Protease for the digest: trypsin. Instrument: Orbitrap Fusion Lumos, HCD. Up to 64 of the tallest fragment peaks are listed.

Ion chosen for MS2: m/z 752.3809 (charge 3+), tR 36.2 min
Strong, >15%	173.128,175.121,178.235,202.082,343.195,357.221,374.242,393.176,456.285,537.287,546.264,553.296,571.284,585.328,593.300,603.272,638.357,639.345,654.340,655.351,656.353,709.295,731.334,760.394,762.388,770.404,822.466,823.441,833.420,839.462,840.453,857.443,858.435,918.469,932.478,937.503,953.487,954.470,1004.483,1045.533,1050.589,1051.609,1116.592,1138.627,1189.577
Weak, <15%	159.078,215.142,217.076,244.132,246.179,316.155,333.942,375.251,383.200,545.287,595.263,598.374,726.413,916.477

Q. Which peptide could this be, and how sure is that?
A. KDVLEANSM(+15.99)NSIDAITYQVK (99%)

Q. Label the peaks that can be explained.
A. 937.503 y8, 638.357 y5, 585.328 b5, 822.466 y7, 1050.589 y9, 656.353 b6, 857.443 b8, 1004.483 b9, 374.242 y3, 357.221 y3-NH3, 603.272 b11(2+), 393.176 TYQ internal, 770.404 b7, 456.285 b4, 639.345 b6-NH3, 343.195 b3, 246.179 y2, 244.132 b2